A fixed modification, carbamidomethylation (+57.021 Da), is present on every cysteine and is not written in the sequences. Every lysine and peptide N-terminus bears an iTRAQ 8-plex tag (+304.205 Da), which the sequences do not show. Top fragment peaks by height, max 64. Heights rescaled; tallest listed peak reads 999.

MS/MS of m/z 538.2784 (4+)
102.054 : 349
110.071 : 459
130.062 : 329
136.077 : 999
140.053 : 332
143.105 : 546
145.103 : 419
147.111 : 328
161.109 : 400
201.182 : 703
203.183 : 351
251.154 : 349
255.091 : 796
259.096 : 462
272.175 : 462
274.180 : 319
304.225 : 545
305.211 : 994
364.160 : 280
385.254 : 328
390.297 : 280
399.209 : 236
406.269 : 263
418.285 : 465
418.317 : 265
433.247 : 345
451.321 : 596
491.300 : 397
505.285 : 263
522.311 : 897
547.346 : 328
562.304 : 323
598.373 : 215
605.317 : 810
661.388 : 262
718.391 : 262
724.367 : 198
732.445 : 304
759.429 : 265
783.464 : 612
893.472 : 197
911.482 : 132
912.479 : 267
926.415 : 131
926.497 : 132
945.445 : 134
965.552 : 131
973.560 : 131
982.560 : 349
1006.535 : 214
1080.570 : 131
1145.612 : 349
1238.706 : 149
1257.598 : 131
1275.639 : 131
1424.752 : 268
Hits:
1. LEGGSQEYAEFLHLPR (prob. 90%)
Mods: only the fixed ones
Elemental formula: C90[13C]7H148N25[15N]O29
Theoretical neutral mass: 2149.1111 Da
Intensity explained: 26%
Cleavages seen: 7 of 15
Protein match: Dynamin-related protein 1E (Ahy_A06g029976, A0A445CUQ5)
Protein's organism: Arachis hypogaea
Measured neutral mass: 2149.084 Da
Fragment assignments:
y2	272.18
y3	385.25
y4	522.31
y8	982.56
y9	1145.61
b2	547.35
b4	661.39
y4-NH3	505.29
a1	390.30
immonium E	102.05
immonium H	110.07
immonium Y	136.08

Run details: Material from Arachis hypogaea was analysed. Conditions of this sample: run type: fraction series; material: shell; extract: high-pH reversed-phase peptide fraction; itraq channels: mixed treatment conditions. The peptides come from proteins digested with trypsin. The spectra were recorded on TripleTOF 5600.